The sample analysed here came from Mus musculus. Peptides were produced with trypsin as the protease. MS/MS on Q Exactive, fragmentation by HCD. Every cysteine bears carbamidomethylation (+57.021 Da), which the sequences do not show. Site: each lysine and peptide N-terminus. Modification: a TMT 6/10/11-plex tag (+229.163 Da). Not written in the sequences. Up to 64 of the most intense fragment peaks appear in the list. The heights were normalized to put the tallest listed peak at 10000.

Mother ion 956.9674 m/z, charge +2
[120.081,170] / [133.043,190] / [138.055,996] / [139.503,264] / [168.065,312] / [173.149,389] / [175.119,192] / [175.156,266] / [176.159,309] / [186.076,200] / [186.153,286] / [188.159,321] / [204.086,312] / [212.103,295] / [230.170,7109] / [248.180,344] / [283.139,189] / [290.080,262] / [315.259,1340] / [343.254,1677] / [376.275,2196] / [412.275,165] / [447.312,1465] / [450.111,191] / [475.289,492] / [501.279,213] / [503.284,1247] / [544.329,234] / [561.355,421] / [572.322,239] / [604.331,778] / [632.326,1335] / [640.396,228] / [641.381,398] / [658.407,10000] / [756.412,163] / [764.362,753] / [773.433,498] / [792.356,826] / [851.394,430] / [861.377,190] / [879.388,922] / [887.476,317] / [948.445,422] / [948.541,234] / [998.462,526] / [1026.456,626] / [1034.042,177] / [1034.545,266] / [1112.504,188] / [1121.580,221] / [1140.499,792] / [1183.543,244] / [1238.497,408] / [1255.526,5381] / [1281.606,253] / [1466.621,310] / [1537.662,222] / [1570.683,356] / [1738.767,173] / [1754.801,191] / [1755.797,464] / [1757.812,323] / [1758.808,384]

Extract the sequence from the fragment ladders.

The neutral mass of the precursor (m/z 956.9674, 2+) is 1911.920 Da.

From a start of water plus a proton (19.018), the y ions read from the C-terminal end:
y1 376.275: +357.257 = K(+229.16)
y2 447.312: +71.037 = A
y3 561.355: +114.043 = N
y4 658.407: +97.052 = P
y5 773.433: +115.026 = D
y6 887.476: +114.043 = N
y7 1034.545: +147.069 = F
y8 1121.580: +87.035 = S
y9 1281.606: +160.026 = C(+57.02)
y11 1570.683: +289.077 = a mass that would fit C(+57.02) + E
Step from the final y ion to the whole peptide (MH+): 342.24 = L/I with the terminal +229.16

b series, reading in from the N-terminus, initial value a proton (1.007):
b1 343.254: +342.247 = L/I with the terminal +229.16
b2 503.284: +160.030 = C(+57.02)
b3 632.326: +129.042 = E
b4 792.356: +160.030 = C(+57.02)
b5 879.388: +87.032 = S
b6 1026.456: +147.068 = F
b7 1140.499: +114.043 = N
b8 1255.526: +115.027 = D
b10 1466.621: +211.095 = a mass that would fit N + P
b11 1537.662: +71.041 = A
Last b ion to whole peptide (MH+, less water): 357.25 = K(+229.16)

Matched to LCECSFNDPNAK, 1911.922 Da calc. The mass differences alone cannot distinguish L from I.

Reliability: 99%
Marked peaks:
  120.081 immonium F
  133.043 immonium C(cam)
  212.103 int(PN)
  230.170 tag ion
  283.139 int(PNA)
  290.080 int(CE)
  315.259 a1
  343.254 b1
  376.275 y1
  447.312 y2
  450.111 int(CEC)
  475.289 a2
  503.284 b2
  544.329 y3-NH3
  561.355 y3
  604.331 a3
  632.326 b3
  640.396 y4-H2O
  641.381 y4-NH3
  658.407 y4
  756.412 y5-NH3
  764.362 a4
  773.433 y5
  792.356 b4
  851.394 a5
  861.377 b5-H2O
  879.388 b5
  887.476 y6
  948.445 precursor-NH3++
  998.462 a6
  1026.456 b6
  1034.545 y7
  1112.504 a7
  1121.580 y8
  1140.499 b7
  1238.497 b8-NH3
  1255.526 b8
  1281.606 y9
  1466.621 b10
  1537.662 b11
  1570.683 y11